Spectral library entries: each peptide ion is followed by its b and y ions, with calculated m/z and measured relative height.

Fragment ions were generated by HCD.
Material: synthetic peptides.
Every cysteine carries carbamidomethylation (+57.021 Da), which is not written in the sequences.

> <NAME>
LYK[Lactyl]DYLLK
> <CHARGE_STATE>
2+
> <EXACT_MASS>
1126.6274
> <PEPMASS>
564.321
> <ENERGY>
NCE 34
| ProductMz | abundance | assignment |
| ----- | ----- | ----- |
| 147.113 | 0.87 | y1 |
| 260.197 | 1.00 | y2 |
| 277.155 | 0.69 | b2 |
| 373.281 | 0.91 | y3 |
| 477.271 | 0.37 | b3 |
| 536.344 | 0.78 | y4 |
$$$$

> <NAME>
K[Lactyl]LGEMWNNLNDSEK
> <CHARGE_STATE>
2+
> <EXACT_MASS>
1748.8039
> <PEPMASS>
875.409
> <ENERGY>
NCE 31
| ProductMz | abundance | assignment |
| ----- | ----- | ----- |
| 147.113 | 0.40 | y1 |
| 276.155 | 0.11 | y2 |
| 314.207 | 1.00 | b2 |
| 363.187 | 0.43 | y3 |
| 371.229 | 0.75 | b3 |
| 410.196 | 0.01 | y7++ |
| 478.214 | 0.33 | y4 |
| 500.271 | 0.52 | b4 |
| 560.257 | 0.05 | y9++ |
| 592.257 | 0.71 | y5 |
| 625.777 | 0.02 | y10++ |
| 631.312 | 0.13 | b5 |
| 690.298 | 0.01 | y11++ |
| 705.341 | 0.34 | y6 |
| 718.809 | 0.01 | y12++ |
| 775.351 | 0.05 | y13++ |
| 802.357 | 0.05 | b13++ |
| 817.391 | 0.08 | b6 |
| 819.384 | 0.35 | y7 |
| 931.434 | 0.04 | b7 |
| 933.427 | 0.75 | y8 |
| 1045.477 | 0.03 | b8 |
| 1119.506 | 0.70 | y9 |
| 1158.561 | 0.03 | b9 |
| 1250.547 | 0.50 | y10 |
| 1379.590 | 0.06 | y11 |
| 1436.611 | 0.81 | y12 |
| 1474.663 | 0.01 | b12 |
| 1549.695 | 0.08 | y13 |
| 1603.706 | 0.01 | b13 |
$$$$

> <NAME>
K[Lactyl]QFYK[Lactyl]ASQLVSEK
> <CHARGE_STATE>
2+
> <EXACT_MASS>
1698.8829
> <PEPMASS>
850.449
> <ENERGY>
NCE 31
| ProductMz | abundance | assignment |
| ----- | ----- | ----- |
| 147.113 | 0.59 | y1 |
| 276.155 | 0.09 | y2 |
| 329.182 | 1.00 | b2 |
| 363.187 | 0.63 | y3 |
| 455.737 | 0.02 | b6++ |
| 462.256 | 0.26 | y4 |
| 476.250 | 0.42 | b3 |
| 499.253 | 0.05 | b7++ |
| 531.295 | 0.01 | y9++ |
| 575.340 | 0.19 | y5 |
| 619.824 | 0.02 | b9++ |
| 639.314 | 0.12 | b4 |
| 686.361 | 0.02 | y11++ |
| 703.398 | 0.04 | y6 |
| 777.396 | 0.01 | b12++ |
| 790.430 | 0.22 | y7 |
| 839.430 | 0.05 | b5 |
| 861.468 | 0.40 | y8 |
| 910.467 | 0.13 | b6 |
| 997.499 | 0.01 | b7 |
| 1061.584 | 0.37 | y9 |
| 1125.557 | 0.01 | b8 |
| 1224.647 | 0.31 | y10 |
| 1337.710 | 0.02 | b10 |
| 1371.715 | 0.54 | y11 |
| 1499.774 | 0.05 | y12 |
| 1553.785 | 0.01 | b12 |
$$$$

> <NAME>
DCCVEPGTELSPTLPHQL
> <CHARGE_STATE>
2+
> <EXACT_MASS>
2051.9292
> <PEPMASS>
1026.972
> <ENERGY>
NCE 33
| ProductMz | abundance | assignment |
| ----- | ----- | ----- |
| 260.160 | 0.07 | y2 |
| 276.065 | 0.39 | b2 |
| 397.219 | 0.18 | y3 |
| 436.096 | 0.73 | b3 |
| 494.272 | 0.84 | y4 |
| 535.164 | 0.17 | b4 |
| 607.356 | 0.12 | y5 |
| 664.207 | 0.09 | b5 |
| 695.372 | 0.04 | y13++ |
| 708.404 | 0.03 | y6 |
| 805.457 | 0.52 | y7 |
| 892.489 | 0.21 | y8 |
| 919.328 | 0.01 | b8 |
| 1005.573 | 0.09 | y9 |
| 1048.371 | 0.02 | b9 |
| 1134.615 | 0.06 | y10 |
| 1161.455 | 0.02 | b10 |
| 1235.663 | 0.03 | y11 |
| 1292.684 | 0.07 | y12 |
| 1389.737 | 1.00 | y13 |
| 1518.780 | 0.11 | y14 |
| 1617.848 | 0.04 | y15 |
$$$$

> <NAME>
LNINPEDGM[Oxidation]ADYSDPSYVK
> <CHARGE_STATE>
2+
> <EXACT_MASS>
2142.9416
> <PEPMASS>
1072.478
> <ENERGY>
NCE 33
| ProductMz | abundance | assignment |
| ----- | ----- | ----- |
| 147.113 | 0.11 | y1 |
| 228.134 | 1.00 | b2 |
| 246.181 | 0.07 | y2 |
| 341.218 | 0.13 | b3 |
| 409.245 | 0.05 | y3 |
| 455.261 | 0.06 | b4 |
| 593.329 | 0.63 | y5 |
| 708.356 | 0.06 | y6 |
| 795.388 | 0.07 | y7 |
| 796.384 | 0.06 | b7 |
| 958.452 | 0.10 | y8 |
| 1144.516 | 0.07 | y10 |
| 1348.573 | 0.02 | y12 |
| 1349.568 | 0.04 | b12 |
$$$$

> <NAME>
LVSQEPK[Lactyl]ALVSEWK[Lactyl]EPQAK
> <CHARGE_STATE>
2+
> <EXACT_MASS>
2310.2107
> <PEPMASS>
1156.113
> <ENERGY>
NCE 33
| ProductMz | abundance | assignment |
| ----- | ----- | ----- |
| 147.113 | 0.03 | y1 |
| 213.160 | 0.22 | b2 |
| 218.150 | 0.07 | y2 |
| 300.192 | 0.05 | b3 |
| 346.208 | 0.06 | y3 |
| 428.250 | 0.04 | b4 |
| 443.261 | 1.00 | y4 |
| 557.293 | 0.13 | b5 |
| 572.304 | 0.20 | y5 |
| 772.420 | 0.15 | y6 |
| 877.970 | 0.07 | y14++ |
| 925.499 | 0.06 | b8 |
| 958.499 | 0.19 | y7 |
| 983.512 | 0.03 | b16++ |
| 1087.542 | 0.09 | y8 |
| 1174.574 | 0.36 | y9 |
| 1273.642 | 0.19 | y10 |
| 1386.726 | 0.16 | y11 |
| 1457.763 | 0.12 | y12 |
| 1754.932 | 0.23 | y14 |
| 1883.975 | 0.03 | y15 |
$$$$

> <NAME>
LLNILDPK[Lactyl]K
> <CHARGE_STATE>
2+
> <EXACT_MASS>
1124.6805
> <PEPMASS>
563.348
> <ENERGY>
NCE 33
| ProductMz | abundance | assignment |
| ----- | ----- | ----- |
| 147.113 | 0.06 | y1 |
| 227.175 | 0.24 | b2 |
| 341.218 | 0.30 | b3 |
| 347.229 | 0.09 | y2 |
| 444.282 | 1.00 | y3 |
| 454.302 | 0.03 | b4 |
| 559.309 | 0.20 | y4 |
| 672.393 | 0.27 | y5 |
| 785.477 | 0.14 | y6 |
| 899.520 | 0.37 | y7 |
| 1012.604 | 0.05 | y8 |
$$$$

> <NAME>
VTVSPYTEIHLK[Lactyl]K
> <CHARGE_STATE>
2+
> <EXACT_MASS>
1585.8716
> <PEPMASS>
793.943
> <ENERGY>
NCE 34
| ProductMz | abundance | assignment |
| ----- | ----- | ----- |
| 147.113 | 0.12 | y1 |
| 201.123 | 0.52 | b2 |
| 300.192 | 0.07 | b3 |
| 347.229 | 0.27 | y2 |
| 387.224 | 0.11 | b4 |
| 460.313 | 0.15 | y3 |
| 484.277 | 0.02 | b5 |
| 552.308 | 0.06 | y8++ |
| 597.372 | 0.41 | y4 |
| 600.835 | 0.40 | y9++ |
| 644.351 | 0.20 | y10++ |
| 710.456 | 0.23 | y5 |
| 748.388 | 0.03 | b7 |
| 839.499 | 0.12 | y6 |
| 877.430 | 0.03 | b8 |
| 940.546 | 0.49 | y7 |
| 1103.609 | 0.28 | y8 |
| 1127.573 | 0.03 | b10 |
| 1200.662 | 1.00 | y9 |
| 1240.657 | 0.06 | b11 |
| 1287.694 | 0.47 | y10 |
| 1386.763 | 0.17 | y11 |
| 1487.810 | 0.03 | y12 |
$$$$

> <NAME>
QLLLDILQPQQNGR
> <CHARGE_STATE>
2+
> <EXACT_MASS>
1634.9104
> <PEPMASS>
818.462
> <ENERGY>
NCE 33
| ProductMz | abundance | assignment |
| ----- | ----- | ----- |
| 175.119 | 0.52 | y1 |
| 242.150 | 0.69 | b2 |
| 355.234 | 0.64 | b3 |
| 468.318 | 0.08 | b4 |
| 474.242 | 0.06 | y4 |
| 583.345 | 0.08 | b5 |
| 699.353 | 1.00 | y6 |
| 827.412 | 0.23 | y7 |
| 940.496 | 0.32 | y8 |
| 1053.580 | 0.25 | y9 |
| 1168.607 | 0.60 | y10 |
| 1281.691 | 0.19 | y11 |
$$$$

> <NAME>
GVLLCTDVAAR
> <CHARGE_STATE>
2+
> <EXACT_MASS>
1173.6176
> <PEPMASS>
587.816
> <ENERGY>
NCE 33
| ProductMz | abundance | assignment |
| ----- | ----- | ----- |
| 157.097 | 0.16 | b2 |
| 175.119 | 0.11 | y1 |
| 246.156 | 0.02 | y2 |
| 270.181 | 0.39 | b3 |
| 317.193 | 0.07 | y3 |
| 383.265 | 0.03 | b4 |
| 396.687 | 0.05 | y7++ |
| 416.262 | 0.19 | y4 |
| 453.229 | 0.01 | y8++ |
| 531.289 | 0.11 | y5 |
| 632.336 | 0.36 | y6 |
| 792.367 | 1.00 | y7 |
| 905.451 | 0.56 | y8 |
| 1000.513 | 0.01 | b10 |
| 1018.535 | 0.17 | y9 |
$$$$

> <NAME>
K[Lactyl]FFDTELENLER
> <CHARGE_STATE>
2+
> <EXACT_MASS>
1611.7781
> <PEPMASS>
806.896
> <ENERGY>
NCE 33
| ProductMz | abundance | assignment |
| ----- | ----- | ----- |
| 175.119 | 0.37 | y1 |
| 304.162 | 0.05 | y2 |
| 348.192 | 0.32 | b2 |
| 417.246 | 0.03 | y3 |
| 495.260 | 0.16 | b3 |
| 531.289 | 0.17 | y4 |
| 610.287 | 0.05 | b4 |
| 660.331 | 0.18 | y5 |
| 773.415 | 0.25 | y6 |
| 902.458 | 0.22 | y7 |
| 1003.505 | 0.49 | y8 |
| 1118.532 | 0.46 | y9 |
| 1265.601 | 1.00 | y10 |
| 1412.669 | 0.24 | y11 |
$$$$